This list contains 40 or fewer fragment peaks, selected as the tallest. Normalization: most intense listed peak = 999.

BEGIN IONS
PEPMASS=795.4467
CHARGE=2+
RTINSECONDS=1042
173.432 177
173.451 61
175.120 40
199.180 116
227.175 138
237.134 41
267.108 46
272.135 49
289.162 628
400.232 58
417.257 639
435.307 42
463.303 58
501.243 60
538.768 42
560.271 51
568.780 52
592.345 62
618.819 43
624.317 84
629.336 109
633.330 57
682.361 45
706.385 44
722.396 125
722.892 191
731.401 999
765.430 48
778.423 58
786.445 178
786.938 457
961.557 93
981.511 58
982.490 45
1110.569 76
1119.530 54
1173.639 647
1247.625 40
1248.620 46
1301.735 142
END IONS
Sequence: LIVHENVRPDNRK
Assignment confidence: almost certain
Mods: none; Theoretical neutral mass: 1588.8798 Da; Mass error: -0.6 ppm; Share of listed intensity explained: 57%; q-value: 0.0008; From protein: Polyribonucleotide nucleotidyltransferase (pnp, Q18BI4); Neutral mass: 1588.879 Da; Residues the ladder does not order: V3-H4, V7-R8, P9-D10, N11-R12
Assignments: 417.257 [y3 +NRK], 629.336 [y5 +PD], 682.361 [y11++], 227.175 [b2 +LI], 463.303 [b4 +VH], 592.345 [b5 +E], 706.385 [b6 +N], 961.557 [b8 +VR], 1173.639 [b10 +PD], 722.396 [b12++ +NR], 400.232 [y3-NH3], 981.511 [y8-NH3], 1110.569 [y9-NH3], 1247.625 [y10-NH3], 624.317 [y10-NH3++], 199.180 [a2], 435.307 [a4], 786.445 [prec-H2O++], 786.938 [prec-NH3++], 237.134 [int(VH)], 267.108 [int(HE)], 722.892 [b12++ iso1], 1248.620 [y10-NH3 iso1]

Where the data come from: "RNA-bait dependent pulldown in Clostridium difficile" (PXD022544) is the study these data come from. The sample comes from Clostridioides difficile 630. Enzyme: trypsin. Instrument used: Orbitrap Fusion. Fragmentation used: HCD.